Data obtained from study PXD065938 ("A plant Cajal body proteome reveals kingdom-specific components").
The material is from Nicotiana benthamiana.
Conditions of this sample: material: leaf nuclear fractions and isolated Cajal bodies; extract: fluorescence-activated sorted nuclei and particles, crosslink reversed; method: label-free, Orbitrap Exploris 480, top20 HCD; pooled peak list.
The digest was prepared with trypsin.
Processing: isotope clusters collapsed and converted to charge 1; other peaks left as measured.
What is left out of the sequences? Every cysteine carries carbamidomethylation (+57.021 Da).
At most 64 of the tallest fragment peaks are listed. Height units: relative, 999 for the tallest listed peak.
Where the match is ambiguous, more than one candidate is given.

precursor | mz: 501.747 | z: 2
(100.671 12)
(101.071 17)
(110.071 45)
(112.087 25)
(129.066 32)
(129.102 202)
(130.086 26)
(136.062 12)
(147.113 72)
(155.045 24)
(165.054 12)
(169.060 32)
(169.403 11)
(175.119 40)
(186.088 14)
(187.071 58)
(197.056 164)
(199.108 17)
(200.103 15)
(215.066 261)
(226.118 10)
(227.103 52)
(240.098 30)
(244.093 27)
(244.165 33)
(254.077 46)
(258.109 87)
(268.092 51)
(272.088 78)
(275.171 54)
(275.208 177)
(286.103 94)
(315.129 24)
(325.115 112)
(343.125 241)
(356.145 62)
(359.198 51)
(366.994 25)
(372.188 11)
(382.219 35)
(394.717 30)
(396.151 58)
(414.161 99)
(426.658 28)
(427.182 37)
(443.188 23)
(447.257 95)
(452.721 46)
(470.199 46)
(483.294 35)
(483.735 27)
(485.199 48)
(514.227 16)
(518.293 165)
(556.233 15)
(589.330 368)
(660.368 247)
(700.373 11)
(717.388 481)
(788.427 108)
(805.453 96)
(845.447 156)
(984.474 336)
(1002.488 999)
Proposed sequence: (+42.01)-DGAGAAAGDKK
How sure: 0.80
Lower-ranked matches: something unlisted (0.20)
What each peak is: 1002.488 -> prec; 717.388 -> y8; 589.330 -> y6; 215.066 -> b2; 660.368 -> y7; 343.125 -> b4; 129.102 -> y1-H2O; 275.208 -> y2; 518.293 -> y5; 197.056 -> b2-H2O; 845.447 -> y10; 325.115 -> b4-H2O; 788.427 -> y9; 414.161 -> b5; 447.257 -> y4; 286.103 -> b3; 258.109 -> a3; 147.113 -> y1; 396.151 -> b5-H2O; 187.071 -> a2; 359.198 -> y8++; 268.092 -> b3-H2O; 485.199 -> b6; 129.066 -> int. GA; 394.717 -> y9++; 244.093 -> int. AGD; 130.086 -> y1-NH3; 315.129 -> a4; 101.071 -> int. GA-CO; 200.103 -> int. AGA; 556.233 -> b7; 186.088 -> int. GAG; 372.188 -> int. AGDK